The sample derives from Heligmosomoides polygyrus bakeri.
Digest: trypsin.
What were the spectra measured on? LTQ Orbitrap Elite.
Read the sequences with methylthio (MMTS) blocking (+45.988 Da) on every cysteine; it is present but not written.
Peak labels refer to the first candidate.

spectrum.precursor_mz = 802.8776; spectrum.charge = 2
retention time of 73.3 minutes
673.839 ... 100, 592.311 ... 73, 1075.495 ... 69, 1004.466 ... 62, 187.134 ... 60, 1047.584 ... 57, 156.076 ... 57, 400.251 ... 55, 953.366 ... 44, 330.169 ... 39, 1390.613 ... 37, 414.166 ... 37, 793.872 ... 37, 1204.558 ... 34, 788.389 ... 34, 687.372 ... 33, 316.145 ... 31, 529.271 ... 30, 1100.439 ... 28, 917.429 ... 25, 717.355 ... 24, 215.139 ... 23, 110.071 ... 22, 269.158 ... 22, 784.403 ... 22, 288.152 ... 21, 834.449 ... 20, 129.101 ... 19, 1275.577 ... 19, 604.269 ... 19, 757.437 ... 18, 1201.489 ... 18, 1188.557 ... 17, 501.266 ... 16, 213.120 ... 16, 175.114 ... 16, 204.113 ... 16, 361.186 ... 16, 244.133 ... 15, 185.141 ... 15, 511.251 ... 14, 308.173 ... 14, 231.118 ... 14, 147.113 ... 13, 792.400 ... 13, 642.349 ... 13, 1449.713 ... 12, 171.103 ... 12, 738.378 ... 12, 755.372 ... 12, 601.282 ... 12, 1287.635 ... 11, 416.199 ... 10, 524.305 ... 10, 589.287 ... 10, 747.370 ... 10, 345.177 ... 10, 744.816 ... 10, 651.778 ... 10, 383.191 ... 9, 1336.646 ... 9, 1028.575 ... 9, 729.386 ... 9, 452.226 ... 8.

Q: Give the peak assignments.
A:
215.14  b_2
330.17  b_3
361.19  y_3
383.19  b_4-H2O
601.28  b_6
604.27  y_5
717.36  y_6
788.39  y_7
793.87  prec-H2O^2
917.43  y_8
1004.47  y_9
1075.50  y_10
1204.56  y_11
1275.58  y_12
1390.61  y_13

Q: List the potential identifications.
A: TLDAEASEAIQDGER
Confidence in the match: strong
Not ruled out: n/a